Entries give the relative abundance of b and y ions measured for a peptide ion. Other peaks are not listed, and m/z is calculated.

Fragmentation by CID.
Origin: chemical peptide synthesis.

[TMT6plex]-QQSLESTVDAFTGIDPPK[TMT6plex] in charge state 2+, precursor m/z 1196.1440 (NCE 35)
376.2757 220 y1
473.3285 70 y2
486.2874 10 b2
570.3813 879 y3
573.3194 30 b3
685.4082 10 y4
686.4034 30 b4
815.4460 80 b5
855.5137 10 y6
902.4781 30 b6
956.5614 20 y7
1003.5258 20 b7
1102.5941 60 b8
1103.6299 40 y8
1174.6670 100 y9
1217.6211 190 b9
1288.6582 70 b10
1289.6938 50 y10
1388.7623 10 y11
1435.7267 60 b11
1536.7743 40 b12
1576.8420 30 y13
1593.7958 10 b13
1705.8846 10 y14
1706.8799 60 b14
1821.9067 999 b15

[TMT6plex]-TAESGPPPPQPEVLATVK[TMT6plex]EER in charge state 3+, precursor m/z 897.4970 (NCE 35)
304.1616 68 y2
331.2179 68 b1
402.2550 136 b2
433.2041 45 y3
445.2689 23 y5²⁺
495.7927 23 y6²⁺
531.2976 386 b3
587.8533 68 y8²⁺
618.3297 204 b4
637.3875 182 y9²⁺
675.3511 749 b5
701.9088 45 y10²⁺
750.4352 749 y11²⁺
772.4039 386 b6
790.4620 272 y4
814.4645 114 y12²⁺
862.9908 999 y13²⁺
869.4566 295 b7
889.5305 250 y5
911.5172 454 y14²⁺
960.0436 431 y15²⁺
966.5094 45 b8
990.5781 91 y6
1008.5700 726 y16²⁺
1037.0807 295 y17²⁺
1061.6152 182 y7
1063.5621 91 b9
1080.5967 431 y18²⁺
1129.6434 68 b18²⁺
1145.1180 114 y19²⁺
1174.6993 227 y8
1180.6366 227 y20²⁺
1191.6207 431 b10
1194.1648 318 b19²⁺
1258.6860 431 b20²⁺
1273.7677 68 y9
1417.7161 45 b12
1499.8630 431 y11
1629.8685 23 b14
1724.9744 114 y13
1822.0272 68 y14
1919.0800 23 y15

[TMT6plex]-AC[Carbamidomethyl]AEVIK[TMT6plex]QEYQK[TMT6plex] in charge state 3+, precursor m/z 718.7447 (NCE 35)
301.2073 140 b1
376.2757 250 y1
461.2380 150 b2
462.7531 40 y5²⁺
504.3343 230 y2
532.2751 80 b3
615.8677 440 b7²⁺
641.3820 410 y6²⁺
661.3177 360 b4
667.3976 789 y3
679.8970 340 b8²⁺
697.9240 390 y7²⁺
744.4183 999 b9²⁺
747.4583 450 y8²⁺
760.3861 250 b5
796.4402 230 y4
811.9796 150 y9²⁺
825.9499 380 b10²⁺
847.4981 230 y10²⁺
873.4702 220 b6
889.9792 470 b11²⁺
924.4988 300 y5
927.5134 649 y11²⁺
1230.7280 40 b7
1281.7567 80 y6
1394.8408 50 y7
1487.8292 20 b9
1493.9092 20 y8
1622.9518 20 y9
1650.8926 10 b10